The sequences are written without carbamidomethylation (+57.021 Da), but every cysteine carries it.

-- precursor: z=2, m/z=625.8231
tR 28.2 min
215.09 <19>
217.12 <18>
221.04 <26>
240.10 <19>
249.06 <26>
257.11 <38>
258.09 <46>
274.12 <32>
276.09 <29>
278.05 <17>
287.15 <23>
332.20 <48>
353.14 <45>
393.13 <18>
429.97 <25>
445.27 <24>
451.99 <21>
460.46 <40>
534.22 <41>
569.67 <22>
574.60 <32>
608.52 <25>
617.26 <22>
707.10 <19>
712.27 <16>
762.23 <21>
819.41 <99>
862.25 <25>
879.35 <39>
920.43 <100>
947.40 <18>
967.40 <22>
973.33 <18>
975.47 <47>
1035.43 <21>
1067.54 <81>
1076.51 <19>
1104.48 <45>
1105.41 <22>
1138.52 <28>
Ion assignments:
276.09  y2 +EK
429.97  y7++
278.05  b2 +YN
393.13  b3 +D
862.25  b7
975.47  b8 +L
1104.48  b9 +E
258.09  y2-H2O
1076.51  a9
1105.41  b9 isotope
What it could be:
1) YNDLREALEK - very high
PTMs: none
Calculated monoisotopic mass: 1249.6303 Da
Share of listed intensity explained: 23%
Backbone bonds with an ion: 5 of 9
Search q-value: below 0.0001
Protein: Elongation factor 4 (lepA, P37949)
Protein positions: 317-326
Neutral mass: 1249.632 Da
Residues whose order the peaks leave open: Y1-N2, L4-A7

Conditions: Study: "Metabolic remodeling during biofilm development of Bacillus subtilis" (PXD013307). Species: Bacillus subtilis subsp. subtilis NCIB 3610 = ATCC 6051 = DSM 10. Sample details: strain: NCIB 3610; material: pellicle biofilm cells; time: 32 h. The peptides result from digestion with trypsin. Dissociation method: HCD. Fragment masses are of low resolution, good to about 0.5 m/z.